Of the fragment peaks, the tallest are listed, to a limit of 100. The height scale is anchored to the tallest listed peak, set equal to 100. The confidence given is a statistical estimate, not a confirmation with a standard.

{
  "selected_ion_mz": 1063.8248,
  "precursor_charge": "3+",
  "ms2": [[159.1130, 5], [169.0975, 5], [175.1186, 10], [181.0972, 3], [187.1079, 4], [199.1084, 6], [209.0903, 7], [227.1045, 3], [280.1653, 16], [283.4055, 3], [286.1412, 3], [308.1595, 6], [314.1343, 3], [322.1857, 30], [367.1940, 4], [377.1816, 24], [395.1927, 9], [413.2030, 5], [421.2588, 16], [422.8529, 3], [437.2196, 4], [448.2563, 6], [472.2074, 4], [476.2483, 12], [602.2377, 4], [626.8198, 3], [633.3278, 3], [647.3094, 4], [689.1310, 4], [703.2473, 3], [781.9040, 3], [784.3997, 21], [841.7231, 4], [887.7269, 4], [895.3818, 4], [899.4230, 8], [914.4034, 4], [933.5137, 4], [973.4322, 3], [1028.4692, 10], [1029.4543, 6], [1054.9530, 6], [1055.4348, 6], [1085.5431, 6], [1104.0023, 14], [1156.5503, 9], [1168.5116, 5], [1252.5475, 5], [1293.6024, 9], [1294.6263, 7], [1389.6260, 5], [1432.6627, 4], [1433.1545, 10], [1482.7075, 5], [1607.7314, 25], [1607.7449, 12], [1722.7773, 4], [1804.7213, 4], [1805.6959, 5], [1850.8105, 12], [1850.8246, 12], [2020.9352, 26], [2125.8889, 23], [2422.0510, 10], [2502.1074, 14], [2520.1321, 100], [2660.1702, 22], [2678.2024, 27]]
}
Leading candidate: EPVSVGTPSEGEGLGADGQEHKEDTFDVFR, 0.99
Elemental formula: C136H205N37O52
Monoisotopic mass: 3188.4534 Da
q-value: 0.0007
Protein: SURP and G-patch domain-containing protein 2 (SUGP2, Q8IX01)
Species: Homo sapiens
Neutral mass: 3188.453 Da
Fragment annotation:
  159.1130 int. VS-CO
  169.0975 int. VS-H2O
  175.1186 y1+
  187.1079 int. VS
  199.1084 a2+
  209.0903 b2-H2O+
  227.1045 b2+
  286.1412 int. TPS
  308.1595 b3-H2O+
  314.1343 int. PSE
  322.1857 y2+
  395.1927 b4-H2O+
  413.2030 b4+
  421.2588 y3+
  647.3094 y10++
  784.3997 y6+
  899.4230 y7+
  1028.4692 y8+
  1104.0023 y20++
  1156.5503 y9+
  1168.5116 y21++
  1293.6024 y10+
  1432.6627 y27++
  1433.1545 y27++ 13C
  1607.7449 y13+
  1722.7773 y14+
  1850.8246 y16+
  2020.9352 y18+
  2502.1074 y23-H2O+
  2520.1321 y23+
  2660.1702 y25-H2O+
  2678.2024 y25+

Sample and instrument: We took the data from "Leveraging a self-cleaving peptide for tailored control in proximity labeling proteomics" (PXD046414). Sampled organism(s): Homo sapiens. Experimental condition: material: cells; extract: streptavidin pull-down of biotinylated proteins. The digesting enzyme was trypsin. Mass spectrometer used: Q Exactive HF. Where isotope peaks gave a fragment's charge, it was converted to its singly charged m/z.